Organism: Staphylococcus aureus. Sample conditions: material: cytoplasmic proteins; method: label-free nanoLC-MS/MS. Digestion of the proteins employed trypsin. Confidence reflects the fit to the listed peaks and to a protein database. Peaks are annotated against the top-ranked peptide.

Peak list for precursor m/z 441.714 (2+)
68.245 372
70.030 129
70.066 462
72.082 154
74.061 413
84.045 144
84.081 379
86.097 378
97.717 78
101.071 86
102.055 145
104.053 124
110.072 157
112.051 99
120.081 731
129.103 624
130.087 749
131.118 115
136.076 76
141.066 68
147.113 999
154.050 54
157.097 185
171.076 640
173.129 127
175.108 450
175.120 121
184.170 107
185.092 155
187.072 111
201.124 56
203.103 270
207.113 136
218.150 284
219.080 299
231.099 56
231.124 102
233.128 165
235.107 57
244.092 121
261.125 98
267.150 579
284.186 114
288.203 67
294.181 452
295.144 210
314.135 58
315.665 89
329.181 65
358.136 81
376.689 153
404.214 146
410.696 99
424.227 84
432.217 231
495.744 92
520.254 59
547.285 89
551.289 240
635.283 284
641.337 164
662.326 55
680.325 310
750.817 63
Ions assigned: a1 = 74.061 | imm E-18 = 84.045 | imm K-17 = 84.081 | imm E = 102.055 | imm F = 120.081 | y1-18 = 129.103 | y1-17 = 130.087 | y1 = 147.113 | a2 = 175.108 | b2-18 = 185.092 | y2-17 = 201.124 | b2 = 203.103 | y2 = 218.150 | b3-18 = 314.135 | y3-18 = 329.181 | y4 = 404.214 | y6 = 680.325
Proposed sequence: TTEFGEAK [very high, 99%]
Mods: none
Elemental formula: C38H59N9O15
Theoretical neutral mass: 881.4131 Da
Cleavages seen: 4 of 7
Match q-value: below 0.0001
From protein: Protein translocase subunit SecA 1 (secA1, Q99VM2)
Location: 794-801
Organism: Staphylococcus aureus